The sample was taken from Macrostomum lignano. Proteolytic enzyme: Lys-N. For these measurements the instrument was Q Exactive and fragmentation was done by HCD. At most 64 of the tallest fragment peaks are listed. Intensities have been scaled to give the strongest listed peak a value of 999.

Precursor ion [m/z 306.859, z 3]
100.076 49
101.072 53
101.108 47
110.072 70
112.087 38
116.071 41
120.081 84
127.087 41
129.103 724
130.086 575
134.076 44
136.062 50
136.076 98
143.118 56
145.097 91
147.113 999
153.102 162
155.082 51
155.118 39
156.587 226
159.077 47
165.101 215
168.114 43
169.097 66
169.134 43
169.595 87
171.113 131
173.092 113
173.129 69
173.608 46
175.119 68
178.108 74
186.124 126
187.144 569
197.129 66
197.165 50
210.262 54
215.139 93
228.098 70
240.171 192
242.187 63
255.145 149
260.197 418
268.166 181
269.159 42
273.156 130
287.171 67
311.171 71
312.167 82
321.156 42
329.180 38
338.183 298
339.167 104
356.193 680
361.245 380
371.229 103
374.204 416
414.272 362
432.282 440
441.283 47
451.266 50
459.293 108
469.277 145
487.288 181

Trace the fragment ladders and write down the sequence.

The uncharged mass of the precursor at m/z 306.859 (3+) is 917.555 Da.

Start at 19.018 (water plus a proton) and follow the y series from the C-terminus:
y1 147.113: +128.095 = K
y2 260.197: +113.084 = L/I
y3 361.245: +101.048 = T
y4 432.282: +71.037 = A
Remaining mass between the last y ion and MH+: 486.28 = an open gap

Take a proton (1.007) as the start and read the b series from the N-terminus:
b2 186.124: +185.117 = a gap that fits G + K (order open)
b3 287.171: +101.047 = T
b4 374.204: +87.033 = S
b5 487.288: +113.084 = L/I

These singly charged ions give only part of the sequence: {185.117}TSLATLK. Any L could be I.

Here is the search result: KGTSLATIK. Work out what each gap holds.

KG accounts for the 185.117 gap (calc. 185.116).
Calculated mass 917.555 Da; observed 917.555 Da.

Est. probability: 0.99
Fragment matches:
* 147.113 = y1
* 129.103 = y1-H2O
* 356.193 = b4-H2O
* 130.086 = y1-NH3
* 187.144 = internal TI-CO
* 432.282 = y4
* 260.197 = y2
* 374.204 = b4
* 361.245 = y3
* 414.272 = y4-H2O
* 487.288 = b5
* 469.277 = b5-H2O
* 186.124 = b2
* 173.092 = internal AT
* 459.293 = a5
* 215.139 = internal TI
* 145.097 = internal AT-CO
* 287.171 = b3
* 197.129 = internal TI-H2O
* 169.097 = b2-NH3
* 242.187 = y2-H2O
* 155.082 = internal AT-H2O
* 101.108 = a1
* 159.077 = internal GT
* 168.114 = b2-H2O
* 269.159 = b3-H2O